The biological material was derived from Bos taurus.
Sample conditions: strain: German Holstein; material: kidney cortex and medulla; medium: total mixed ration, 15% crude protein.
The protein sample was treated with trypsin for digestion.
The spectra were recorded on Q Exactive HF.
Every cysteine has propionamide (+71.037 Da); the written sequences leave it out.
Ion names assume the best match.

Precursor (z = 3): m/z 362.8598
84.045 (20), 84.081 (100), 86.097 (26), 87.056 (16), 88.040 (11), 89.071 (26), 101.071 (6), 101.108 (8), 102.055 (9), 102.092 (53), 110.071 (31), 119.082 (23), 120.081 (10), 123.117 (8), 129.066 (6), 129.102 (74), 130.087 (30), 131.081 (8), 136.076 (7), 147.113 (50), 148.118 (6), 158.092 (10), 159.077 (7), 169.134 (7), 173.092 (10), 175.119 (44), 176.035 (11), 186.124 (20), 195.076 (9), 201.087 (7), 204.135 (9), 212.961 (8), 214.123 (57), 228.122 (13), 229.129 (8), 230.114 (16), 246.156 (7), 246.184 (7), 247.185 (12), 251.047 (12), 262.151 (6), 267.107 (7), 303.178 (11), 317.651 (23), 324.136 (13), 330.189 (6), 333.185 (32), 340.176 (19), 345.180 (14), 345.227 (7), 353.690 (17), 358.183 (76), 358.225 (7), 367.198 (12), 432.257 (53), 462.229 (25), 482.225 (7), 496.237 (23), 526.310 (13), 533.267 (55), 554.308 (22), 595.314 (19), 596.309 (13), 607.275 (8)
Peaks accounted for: 175.119 y1 | 262.151 y2 | 333.185 y3 | 462.229 y4 | 533.267 y5 | 358.183 b4 | 228.122 b5^2 | 554.308 b6 | 158.092 y1-NH3 | 340.176 b4-H2O | 330.189 a4 | 526.310 a6 | 84.045 immonium E-H2O | 102.055 immonium E
Interpretation: RGGSPVAEASR 99%
Modifications: none
Formula: C43H75N17O16
Calculated mass: 1085.5578 Da
Organism: Bos taurus
Order not shown by the fragments: R1-S4